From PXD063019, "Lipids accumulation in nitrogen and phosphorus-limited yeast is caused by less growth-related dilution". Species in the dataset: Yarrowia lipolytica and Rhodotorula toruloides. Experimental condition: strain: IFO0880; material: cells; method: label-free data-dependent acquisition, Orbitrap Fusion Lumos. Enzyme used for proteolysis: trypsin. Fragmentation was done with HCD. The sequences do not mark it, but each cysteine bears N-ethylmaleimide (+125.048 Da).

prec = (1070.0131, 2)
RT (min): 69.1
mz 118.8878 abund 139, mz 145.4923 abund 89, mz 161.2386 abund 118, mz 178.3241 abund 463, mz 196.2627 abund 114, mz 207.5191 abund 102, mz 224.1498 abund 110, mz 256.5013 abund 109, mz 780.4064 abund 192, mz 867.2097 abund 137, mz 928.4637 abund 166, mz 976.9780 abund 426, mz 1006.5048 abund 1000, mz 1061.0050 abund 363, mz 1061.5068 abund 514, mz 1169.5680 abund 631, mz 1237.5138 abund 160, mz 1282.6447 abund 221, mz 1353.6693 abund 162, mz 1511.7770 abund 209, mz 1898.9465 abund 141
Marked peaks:
780.4064	y7+
1006.5048	y9+ +PE
1169.5680	y10+ +Y
1282.6447	y11+ +L
1353.6693	y12+ +A
1511.7770	y14+ +SA
928.4637	y18++
976.9780	y19++ +P
1061.0050	precursor-H2O++
1061.5068	precursor-NH3++
What it could be:
1) WPATGDSAALYPEPVHNTGR (0.90)
Precursor mass error: -3.0 ppm | Matched intensity: 70% | Backbone bonds with an ion: 8 of 19 | Peptide ends: one end was not made by the enzyme | Order taken from the database: A3-D6, S7-A8, P12-E13, P14-R20